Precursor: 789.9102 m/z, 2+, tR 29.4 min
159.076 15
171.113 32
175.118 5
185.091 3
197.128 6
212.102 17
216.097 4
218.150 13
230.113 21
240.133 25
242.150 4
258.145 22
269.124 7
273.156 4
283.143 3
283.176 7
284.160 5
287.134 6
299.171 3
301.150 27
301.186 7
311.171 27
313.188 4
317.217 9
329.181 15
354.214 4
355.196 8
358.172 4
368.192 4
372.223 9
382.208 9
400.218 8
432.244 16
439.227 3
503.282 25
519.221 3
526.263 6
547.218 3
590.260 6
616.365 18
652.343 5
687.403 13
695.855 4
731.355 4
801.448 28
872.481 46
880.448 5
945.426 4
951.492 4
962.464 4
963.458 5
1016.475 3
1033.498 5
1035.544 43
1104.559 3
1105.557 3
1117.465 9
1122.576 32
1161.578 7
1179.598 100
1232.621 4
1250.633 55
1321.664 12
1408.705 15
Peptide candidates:
- VASAAGSYANALADVAK - 99%
Elemental formula: C68H111N19O24
Calculated monoisotopic mass: 1577.8049 Da
Precursor mass error: +0.6 ppm
Intensity explained: 85%
Cleavages seen: 14 of 16
Precursor neutral mass: 1577.806 Da
Matched peaks: internal AS 159.08 | b2 171.11 | internal ASA-H2O 212.10 | internal AGS 216.10 | y2 218.15 | internal ASA 230.11 | b3-H2O 240.13 | b3 258.15 | internal SAAG 287.13 | internal NAL 299.17 | internal ASAA 301.15 | a4 301.19 | b4-H2O 311.17 | y3 317.22 | b4 329.18 | a5 372.22 | b5-H2O 382.21 | b5 400.22 | y4 432.24 | b6-H2O 439.23 | y5 503.28 | b7-H2O 526.26 | y6 616.37 | y7 687.40 | y15-H2O++ 695.86 | y8 801.45 | y9 872.48 | b11 963.46 | y10 1035.54 | y11-H2O 1104.56 | y11-NH3 1105.56 | y11 1122.58 | y12-H2O 1161.58 | y12 1179.60 | y13-H2O 1232.62 | y13 1250.63 | y14 1321.66 | y15 1408.71

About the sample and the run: The sample was obtained from Nicotiana benthamiana. The sample: material: leaf. Enzyme used for proteolysis: trypsin. Recorded with HCD fragmentation (instrument: Q Exactive).